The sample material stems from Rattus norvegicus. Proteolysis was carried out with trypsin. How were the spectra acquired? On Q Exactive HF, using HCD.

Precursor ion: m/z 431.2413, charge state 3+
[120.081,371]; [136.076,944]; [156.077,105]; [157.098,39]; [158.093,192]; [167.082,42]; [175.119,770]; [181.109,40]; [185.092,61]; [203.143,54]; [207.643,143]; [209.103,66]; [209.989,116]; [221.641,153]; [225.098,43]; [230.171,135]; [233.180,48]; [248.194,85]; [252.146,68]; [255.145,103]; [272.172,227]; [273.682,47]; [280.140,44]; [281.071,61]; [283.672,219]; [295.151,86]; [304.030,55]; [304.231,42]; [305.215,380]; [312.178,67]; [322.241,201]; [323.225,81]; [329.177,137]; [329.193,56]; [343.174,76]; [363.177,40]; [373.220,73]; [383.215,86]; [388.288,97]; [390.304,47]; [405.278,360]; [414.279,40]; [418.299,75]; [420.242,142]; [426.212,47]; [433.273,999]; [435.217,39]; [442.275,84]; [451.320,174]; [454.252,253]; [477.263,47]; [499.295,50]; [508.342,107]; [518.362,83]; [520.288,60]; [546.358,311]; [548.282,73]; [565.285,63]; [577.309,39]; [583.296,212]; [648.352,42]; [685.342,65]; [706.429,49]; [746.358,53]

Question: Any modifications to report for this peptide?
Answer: Yes, namely a TMTpro tag on the N-terminus.

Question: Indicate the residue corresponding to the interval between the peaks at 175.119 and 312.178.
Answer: Gap of 137.059 observed, consistent with residue mass 137.059 for histidine (H).

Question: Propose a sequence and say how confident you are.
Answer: (tmtpro)-QLYEAAHR [near certain, 99%]

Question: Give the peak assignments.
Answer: Imm-Y 136.076 | y1-NH3 158.093 | y1 175.119 | internal AH-CO 181.109 | internal AH 209.103 | internal AAH 280.140 | y2-NH3 295.151 | whole tag 305.215 | y2 312.178 | y3 383.215 | a1 405.278 | b1 433.273 | y4 454.252 | a2 518.362 | b2 546.358 | y5-H2O 565.285 | y5 583.296 | y6 746.358

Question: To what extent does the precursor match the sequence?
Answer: Calculation gives m/z 431.2408, hence an error of +1.2 ppm.

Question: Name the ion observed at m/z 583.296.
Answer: For m/z 583.296, the assignment is y5: the last 5 residues (EAAHR), charge 1+.

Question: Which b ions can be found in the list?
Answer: b1 and b2.

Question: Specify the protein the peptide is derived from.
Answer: Malonyl-CoA-acyl carrier protein transacylase (Mcat, D3ZPF2), residues 86 to 93.